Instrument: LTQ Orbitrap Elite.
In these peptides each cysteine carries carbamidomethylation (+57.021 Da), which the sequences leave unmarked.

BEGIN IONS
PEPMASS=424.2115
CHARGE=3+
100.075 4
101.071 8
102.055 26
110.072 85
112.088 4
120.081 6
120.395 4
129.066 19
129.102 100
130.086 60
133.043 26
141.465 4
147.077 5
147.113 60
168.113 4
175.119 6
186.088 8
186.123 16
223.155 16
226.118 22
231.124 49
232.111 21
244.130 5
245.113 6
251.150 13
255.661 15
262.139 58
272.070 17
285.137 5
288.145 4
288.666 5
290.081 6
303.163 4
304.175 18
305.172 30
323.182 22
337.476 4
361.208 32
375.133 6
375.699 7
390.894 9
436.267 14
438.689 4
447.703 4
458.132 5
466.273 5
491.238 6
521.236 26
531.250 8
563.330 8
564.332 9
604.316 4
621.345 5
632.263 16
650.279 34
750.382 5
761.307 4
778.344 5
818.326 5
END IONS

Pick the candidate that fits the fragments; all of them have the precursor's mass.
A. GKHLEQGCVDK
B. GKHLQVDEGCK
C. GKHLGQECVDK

Option C.

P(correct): 99%
What each peak is: 129.10 y1-H2O; 110.07 immonium H; 130.09 y1-NH3; 147.11 y1; 262.14 y2; 650.28 y5; 361.21 y3; 305.17 b3-H2O; 102.06 immonium E; 133.04 immonium C(cam); 521.24 y4; 323.18 b3; 272.07 int(EC-H2O); 223.16 int(HL-CO); 632.26 y5-H2O; 186.12 b2; 436.27 b4; 251.15 int(HL); 186.09 int(GQ); 101.07 immonium Q; 375.70 b7(2+); 245.11 y2-NH3; 290.08 int(EC); 375.13 int(CVD); 818.33 y7-NH3; 621.35 b6; 750.38 b7; 778.34 y6; 244.13 y2-H2O; 761.31 y6-NH3; 168.11 b2-H2O; 604.32 b6-NH3